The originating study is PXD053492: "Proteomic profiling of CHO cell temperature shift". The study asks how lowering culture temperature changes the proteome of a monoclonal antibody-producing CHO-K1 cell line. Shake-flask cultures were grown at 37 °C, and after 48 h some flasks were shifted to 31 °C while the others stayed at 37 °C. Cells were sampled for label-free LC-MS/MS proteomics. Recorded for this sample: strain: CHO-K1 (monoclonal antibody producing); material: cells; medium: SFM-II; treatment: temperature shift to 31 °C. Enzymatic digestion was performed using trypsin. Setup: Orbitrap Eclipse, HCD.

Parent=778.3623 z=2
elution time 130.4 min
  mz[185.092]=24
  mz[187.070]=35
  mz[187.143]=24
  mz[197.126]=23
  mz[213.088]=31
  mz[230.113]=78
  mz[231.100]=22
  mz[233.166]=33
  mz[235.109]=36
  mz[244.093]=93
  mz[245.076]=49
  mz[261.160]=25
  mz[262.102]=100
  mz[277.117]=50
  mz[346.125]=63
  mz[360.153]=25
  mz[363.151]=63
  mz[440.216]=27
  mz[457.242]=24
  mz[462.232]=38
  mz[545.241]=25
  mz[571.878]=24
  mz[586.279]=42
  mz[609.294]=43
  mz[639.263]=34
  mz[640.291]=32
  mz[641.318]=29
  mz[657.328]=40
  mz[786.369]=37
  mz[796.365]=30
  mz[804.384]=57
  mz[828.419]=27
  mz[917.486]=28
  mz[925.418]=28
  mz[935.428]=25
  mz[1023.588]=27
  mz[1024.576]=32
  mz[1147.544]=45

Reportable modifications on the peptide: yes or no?
None to report.

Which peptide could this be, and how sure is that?
AANSLEAFIFETQD, probability 99%

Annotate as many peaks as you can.
213.09 = internal ET-H2O; 230.11 = internal TQ; 231.10 = internal ET; 233.17 = internal FI-CO; 244.09 = y2-H2O; 245.08 = y2-NH3; 261.16 = internal FI; 262.10 = y2; 277.12 = internal FE; 346.13 = y3-NH3; 363.15 = y3; 440.22 = b5-NH3; 457.24 = b5; 586.28 = b6; 639.26 = y5; 640.29 = b7-NH3; 657.33 = b7; 786.37 = b8-H2O; 804.38 = b8; 917.49 = b9

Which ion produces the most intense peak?
Identity of m/z 262.102: y2 - the last 2 residues (QD), charge 1+.

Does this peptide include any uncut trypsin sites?
No site was missed.

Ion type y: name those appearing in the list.
y2, y3 and y5.